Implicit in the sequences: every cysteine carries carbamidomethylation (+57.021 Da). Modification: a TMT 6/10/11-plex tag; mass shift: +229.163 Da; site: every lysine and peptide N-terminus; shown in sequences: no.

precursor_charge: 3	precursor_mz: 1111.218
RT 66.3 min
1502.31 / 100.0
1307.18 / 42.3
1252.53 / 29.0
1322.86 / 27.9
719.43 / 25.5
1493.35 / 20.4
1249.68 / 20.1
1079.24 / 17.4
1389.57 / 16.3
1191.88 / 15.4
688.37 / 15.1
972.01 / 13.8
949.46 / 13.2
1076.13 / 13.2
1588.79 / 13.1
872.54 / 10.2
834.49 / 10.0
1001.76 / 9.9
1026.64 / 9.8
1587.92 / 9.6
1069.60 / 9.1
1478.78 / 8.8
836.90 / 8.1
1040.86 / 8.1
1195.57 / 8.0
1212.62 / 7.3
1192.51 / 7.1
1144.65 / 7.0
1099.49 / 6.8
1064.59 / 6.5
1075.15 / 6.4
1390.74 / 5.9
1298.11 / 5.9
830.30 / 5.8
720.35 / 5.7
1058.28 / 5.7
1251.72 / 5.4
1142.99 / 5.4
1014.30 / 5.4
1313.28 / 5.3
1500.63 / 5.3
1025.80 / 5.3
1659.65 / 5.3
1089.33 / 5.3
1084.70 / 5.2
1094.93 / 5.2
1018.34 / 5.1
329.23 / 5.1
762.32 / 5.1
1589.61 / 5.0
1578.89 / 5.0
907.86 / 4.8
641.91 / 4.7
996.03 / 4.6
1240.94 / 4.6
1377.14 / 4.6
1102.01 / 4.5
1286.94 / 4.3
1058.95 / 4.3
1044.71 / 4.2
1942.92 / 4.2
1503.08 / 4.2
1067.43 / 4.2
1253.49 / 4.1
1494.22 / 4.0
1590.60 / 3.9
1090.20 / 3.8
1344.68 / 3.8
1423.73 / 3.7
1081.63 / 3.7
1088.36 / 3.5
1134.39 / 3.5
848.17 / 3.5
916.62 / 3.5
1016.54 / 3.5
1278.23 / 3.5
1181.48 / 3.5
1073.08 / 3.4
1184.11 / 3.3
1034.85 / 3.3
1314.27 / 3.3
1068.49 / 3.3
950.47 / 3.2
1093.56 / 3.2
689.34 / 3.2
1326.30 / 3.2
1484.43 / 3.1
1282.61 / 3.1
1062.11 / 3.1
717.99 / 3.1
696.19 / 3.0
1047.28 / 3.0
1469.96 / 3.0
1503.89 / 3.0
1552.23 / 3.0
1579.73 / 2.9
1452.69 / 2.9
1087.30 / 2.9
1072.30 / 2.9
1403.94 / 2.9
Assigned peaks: 719.43 -> y5+, 834.49 -> y6+ +D, 949.46 -> y7+ +D, 1064.59 -> y8+ +D, 1195.57 -> y9+ +M, 1252.53 -> y10+ +G, 1389.57 -> y11+ +H, 1588.79 -> y13+ +AQ, 1076.13 -> y19++, 1144.65 -> y20++ +H, 1251.72 -> y22++ +TL, 1322.86 -> y24++ +AA, 1502.31 -> y27++ +PFD, 1001.76 -> y27+++, 329.23 -> b1+ +V, 688.37 -> b4+ +PFD, 1044.71 -> b8+, 1282.61 -> b10+ +HT, 641.91 -> b10++, 836.90 -> b14++, 872.54 -> b15++ +A, 1942.92 -> b17+ +AQ, 972.01 -> b17++, 1040.86 -> b18++ +H, 1249.68 -> b22++, 1307.18 -> b23++ +D, 1478.78 -> b27++, 1500.63 -> y12-NH3+, 1493.35 -> y27-H2O++, 1026.64 -> b8-H2O+, 1191.88 -> b21++ or y21-H2O++, 689.34 -> b4+ isotope, 720.35 -> y5+ isotope, 950.47 -> y7+ isotope, 1253.49 -> y10+ isotope, 1390.74 -> y11+ isotope, 1589.61 -> y13+ isotope
Best candidate: VPFDAATLHTSTAMAAQHGMDDDGTGQK
Probability: 0.99
Modifications: only the fixed ones; Formula: C135[13C]8H225N37[15N]2O48S2; Cleavages seen: 16 of 27; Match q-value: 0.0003; Precursor neutral mass: 3330.632 Da; Order not fixed by the main ion series: P2-D4, T7-L8, S11-M14, A16-Q17, G24-Q27

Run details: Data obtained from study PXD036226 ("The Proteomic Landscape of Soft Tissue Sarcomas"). Sample from Homo sapiens. Proteomic profiling of formalin-fixed paraffin-embedded tumour specimens from 321 soft tissue sarcoma patients across 11 histological subtypes, to find molecular subgroups and prognostic signatures. Samples were multiplexed with TMT 11-plex alongside a pooled reference channel and fractionated, so each run holds a mix of patients. Conditions of this sample: material: formalin-fixed paraffin-embedded tumour tissue; clinical group: soft tissue sarcoma; mixed: 10 sarcoma patient samples plus pooled reference; fraction: high-pH fraction 04. Enzyme used for proteolysis: trypsin. Spectra were acquired by CID fragmentation; the instrument was Orbitrap Fusion Lumos. Expect fragment mass errors of up to 0.5 m/z.